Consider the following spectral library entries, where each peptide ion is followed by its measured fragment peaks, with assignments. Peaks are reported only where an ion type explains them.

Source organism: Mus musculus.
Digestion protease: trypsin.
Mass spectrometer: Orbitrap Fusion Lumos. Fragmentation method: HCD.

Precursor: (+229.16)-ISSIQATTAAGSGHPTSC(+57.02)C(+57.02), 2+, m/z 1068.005
[133.043,73] <imm C(cam)>
[171.113,61] <internal PT-28>
[179.048,210] <y1>
[181.097,43] <internal PT-18>
[199.108,84] <internal PT>
[230.170,550] <cleaved tag>
[235.119,161] <internal HP>
[248.070,282] <internal SC(+57.02)>
[268.129,113] <internal PTS-18>
[282.120,42] <internal SGH>
[286.139,59] <internal PTS>
[315.259,267] <a1>
[321.069,55] <y2-18>
[339.079,500] <y2>
[339.141,62] <internal GSGH>
[343.254,324] <b1>
[408.101,41] <y3-18>
[426.111,268] <y3>
[430.286,252] <b2>
[446.170,128] <internal PTSC(+57.02)>
[489.323,129] <a3>
[499.308,150] <b3-18>
[517.318,631] <b3>
[527.159,80] <y4>
[602.408,256] <a4>
[606.201,90] <y5-18>
[612.392,119] <b4-18>
[624.212,1000] <y5>
[630.402,599] <b4>
[730.466,151] <a5>
[743.260,141] <y6-18>
[756.404,155] <b14^2>
[758.461,999] <b5>
[761.270,78] <y6>
[801.503,66] <a6>
[818.292,74] <y7>
[829.498,708] <b6>
[846.448,77] <b16-18^2>
[855.454,61] <b16^2>
[902.550,89] <a7>
[905.323,49] <y8>
[912.535,104] <b7-18>
[930.545,535] <b7>
[962.344,128] <y9>
[1003.599,63] <a8>
[1013.582,323] <b8-18>
[1031.593,381] <b8>
[1033.381,111] <y10>
[1074.636,83] <a9>
[1084.619,277] <b9-18>
[1102.629,429] <b9>
[1104.417,71] <y11>
[1173.667,519] <b10>
[1205.461,49] <y12>
[1230.688,292] <b11>
[1289.726,101] <a12>
[1299.710,75] <b12-18>
[1306.513,45] <y13>
[1317.720,287] <b12>
[1346.747,52] <a13>
[1356.730,234] <b13-18>
[1374.741,529] <b13>
[1483.805,191] <a14>
[1511.799,107] <b14>
[1792.753,46] <y18>
Est. probability: 0.99

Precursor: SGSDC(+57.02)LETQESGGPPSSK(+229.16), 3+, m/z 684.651
[133.043,99] <imm C(cam)>
[145.061,30] <b2>
[155.081,28] <internal GP>
[157.097,26] <internal PS-28>
[185.092,36] <internal PS>
[212.103,38] <internal GGP>
[230.113,47] <internal TQ>
[230.170,220] <cleaved tag>
[240.098,43] <internal QE-18>
[246.127,48] <internal C(+57.02)L-28>
[258.108,42] <internal QE>
[274.122,33] <internal C(+57.02)L>
[276.065,34] <internal DC(+57.02)>
[324.200,263] <y4^2>
[329.109,35] <b4-18>
[347.120,37] <b4>
[363.097,20] <internal SDC(+57.02)>
[363.720,23] <y5-18^2>
[372.726,453] <y5^2>
[376.276,414] <y1>
[389.150,23] <internal DC(+57.02)L>
[445.297,23] <y2-18>
[463.308,239] <y2>
[489.140,22] <b5-18>
[532.330,36] <y3-18>
[550.340,376] <y3>
[592.810,20] <y10-18^2>
[602.223,37] <b6-18>
[620.234,41] <b6>
[629.382,50] <y4-18>
[647.392,1000] <y4>
[726.432,28] <y5-18>
[731.266,28] <b7-18>
[744.445,288] <y5>
[749.277,36] <b7>
[801.467,59] <y6>
[832.314,22] <b8-18>
[858.487,101] <y7>
[945.519,62] <y8>
[960.371,20] <b9-18>
[978.385,22] <b9>
[1074.563,41] <y9>
Est. probability: 0.99

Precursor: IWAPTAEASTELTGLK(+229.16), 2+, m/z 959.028
[141.102,362] <internal AP-28>
[145.097,32] <internal TA-28>
[155.081,41] <internal TA-18>
[159.091,143] <imm W>
[169.097,50] <internal AP>
[171.113,173] <internal GL>
[173.092,77] <internal TA>
[181.097,239] <internal PT-18>
[199.108,214] <internal PT>
[201.087,102] <internal AE>
[215.139,35] <internal LT>
[230.170,539] <cleaved tag>
[252.134,374] <internal APT-18>
[270.145,267] <internal APT>
[272.124,106] <internal AEA>
[272.176,221] <a2>
[300.171,381] <b2>
[302.135,74] <internal TAE>
[341.182,53] <internal APTA>
[371.208,62] <b3>
[373.172,51] <internal TAEA>
[376.276,1000] <y1>
[399.187,296] <internal PTAE>
[470.225,274] <internal PTAEA>
[489.360,183] <y2>
[546.382,707] <y3>
[647.429,811] <y4>
[760.513,479] <y5>
[871.546,64] <y6-18>
[889.555,261] <y6>
[927.455,140] <b9>
[990.604,338] <y7>
[1059.626,45] <y8-18>
[1077.635,472] <y8>
[1078.638,592] <y8 iso1>
[1130.662,51] <y9-18>
[1131.667,52] <y9-18 iso1>
[1148.672,418] <y9>
[1149.676,491] <y9 iso1>
[1259.702,51] <y10-18>
[1260.710,79] <y10-18 iso1>
[1277.716,200] <y10>
[1278.719,259] <y10 iso1>
[1330.736,36] <y11-18>
[1348.752,123] <y11>
[1449.799,45] <y12>
[1546.854,96] <y13>
Est. probability: 0.99

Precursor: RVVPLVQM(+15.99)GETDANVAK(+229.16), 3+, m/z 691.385
[120.081,71] <b2-17^2>
[230.170,360] <cleaved tag>
[310.212,41] <internal VPL>
[327.250,238] <a3>
[355.245,349] <b3>
[376.276,624] <y1>
[447.313,1000] <y2>
[537.388,107] <a5>
[546.382,224] <y3>
[565.383,305] <b5>
[636.456,200] <a6>
[643.398,66] <y4-17>
[660.424,186] <y4>
[664.451,387] <b6>
[731.462,112] <y5>
[764.516,121] <a7>
[792.510,216] <b7>
[930.513,54] <y7-17>
[939.540,49] <b8>
[940.548,55] <b8 iso1>
[947.534,50] <y7>
[1061.605,57] <b10-64>
Est. probability: 0.99

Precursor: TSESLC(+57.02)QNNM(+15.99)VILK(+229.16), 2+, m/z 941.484
[133.043,92] <imm C(cam)>
[161.092,49] <a2>
[171.076,84] <b2-18>
[173.128,38] <internal SL-28>
[189.087,144] <b2>
[199.071,78] <internal SE-18>
[201.123,36] <internal SL>
[217.082,54] <internal SE>
[229.093,31] <internal NN>
[230.170,243] <cleaved tag>
[274.121,67] <internal LC(+57.02)>
[286.103,101] <internal SES-18>
[289.096,92] <internal C(+57.02)Q>
[300.119,132] <b3-18>
[304.114,101] <internal SES>
[318.129,47] <b3>
[361.154,73] <internal SLC(+57.02)>
[376.128,57] <internal NNM(+15.99)>
[376.276,931] <y1>
[387.151,189] <b4-18>
[403.140,34] <internal C(+57.02)QN>
[405.161,92] <b4>
[475.197,48] <internal NNM(+15.99)V>
[489.360,1000] <y2>
[500.235,71] <b5-18>
[602.444,901] <y3>
[701.512,520] <y4>
[784.548,297] <y5-64>
[848.547,100] <y5>
[898.591,319] <y6-64>
[962.591,84] <y6>
[1012.634,279] <y7-64>
[1076.632,115] <y7>
[1140.692,181] <y8-64>
[1187.668,35] <y8-17>
[1204.693,72] <y8>
[1300.723,271] <y9-64>
[1364.722,58] <y9>
Est. probability: 0.99